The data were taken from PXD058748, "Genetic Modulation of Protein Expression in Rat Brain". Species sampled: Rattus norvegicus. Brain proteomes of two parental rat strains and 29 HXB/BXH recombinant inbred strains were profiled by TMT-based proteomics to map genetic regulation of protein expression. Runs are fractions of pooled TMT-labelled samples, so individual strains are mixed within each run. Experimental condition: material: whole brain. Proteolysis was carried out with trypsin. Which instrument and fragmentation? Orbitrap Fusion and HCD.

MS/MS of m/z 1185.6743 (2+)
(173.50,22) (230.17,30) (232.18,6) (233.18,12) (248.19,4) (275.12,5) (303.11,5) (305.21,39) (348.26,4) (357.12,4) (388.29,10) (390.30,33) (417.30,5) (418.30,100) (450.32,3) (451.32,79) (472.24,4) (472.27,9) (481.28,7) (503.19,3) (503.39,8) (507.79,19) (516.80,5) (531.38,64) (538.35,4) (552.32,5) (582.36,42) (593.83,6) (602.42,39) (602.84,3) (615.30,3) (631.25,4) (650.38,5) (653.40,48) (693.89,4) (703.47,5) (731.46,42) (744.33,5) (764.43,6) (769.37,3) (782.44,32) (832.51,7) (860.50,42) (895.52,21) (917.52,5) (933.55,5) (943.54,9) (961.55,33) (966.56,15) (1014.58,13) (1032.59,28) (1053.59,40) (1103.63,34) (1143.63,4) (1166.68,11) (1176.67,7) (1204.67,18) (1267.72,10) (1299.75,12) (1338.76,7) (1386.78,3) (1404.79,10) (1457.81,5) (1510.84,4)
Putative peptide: [TMTpro]-LLAEETAATISAIEAMK[TMTpro]
Estimated confidence: near certain, 99%
Formula: C92[13C]14H182N20[15N]4O33S; Intensity explained: 81%; Backbone bonds with an ion: 16 of 16; Protein match: Myosin phosphatase Rho-interacting protein (Mprip, Q9ERE6); Location: 764-780; Protein's organism: Rattus norvegicus; Observed mass: 2369.334 Da; Residues the ladder does not order: none
Matched peaks: 451.32 [y1] | 582.36 [y2] | 653.40 [y3] | 782.44 [y4] | 895.52 [y5] | 966.56 [y6] | 1053.59 [y7] | 1166.68 [y8] | 1267.72 [y9] | 1338.76 [y10] | 1510.84 [y12] | 418.30 [b1] | 531.38 [b2] | 602.42 [b3] | 731.46 [b4] | 860.50 [b5] | 961.55 [b6] | 1032.59 [b7] | 1103.63 [b8] | 1204.67 [b9] | 1404.79 [b11] | 764.43 [y4-H2O] | 943.54 [b6-H2O] | 1014.58 [b7-H2O] | 1299.75 [b10-H2O] | 1386.78 [b11-H2O] | 1457.81 [b12-H2O] | 390.30 [a1] | 503.39 [a2] | 703.47 [a4] | 832.51 [a5] | 933.55 [a6] | 1176.67 [precursor-H2O(2+)] | 305.21 [cleaved tag]